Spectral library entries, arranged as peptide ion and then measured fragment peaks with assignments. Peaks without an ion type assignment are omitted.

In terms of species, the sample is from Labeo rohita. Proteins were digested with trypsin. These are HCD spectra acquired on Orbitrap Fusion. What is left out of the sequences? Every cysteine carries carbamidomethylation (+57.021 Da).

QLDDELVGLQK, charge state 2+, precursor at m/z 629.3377
	mz: 101.070; I: 26; assignment: a1
	mz: 129.101; I: 97; assignment: y1-H2O
	mz: 130.085; I: 26; assignment: y1-NH3
	mz: 147.111; I: 54; assignment: y1
	mz: 214.153; I: 64; assignment: a2
	mz: 225.121; I: 29; assignment: b2-NH3
	mz: 245.075; I: 21; assignment: internal-DE
	mz: 258.142; I: 37; assignment: y2-NH3
	mz: 275.169; I: 33; assignment: y2
	mz: 360.102; I: 25; assignment: internal-DDE
	mz: 445.273; I: 100; assignment: y4
	mz: 544.341; I: 51; assignment: y5
	mz: 584.218; I: 23; assignment: b5-NH3
	mz: 620.327; I: 93; assignment: prec-H2O²⁺
	mz: 657.425; I: 47; assignment: y6
	mz: 696.308; I: 22; assignment: b6-H2O
	mz: 786.461; I: 29; assignment: y7
	mz: 852.406; I: 27; assignment: b8-H2O
	mz: 901.491; I: 23; assignment: y8
	mz: 1016.510; I: 82; assignment: y9
	mz: 1129.598; I: 20; assignment: y10
ID confidence: high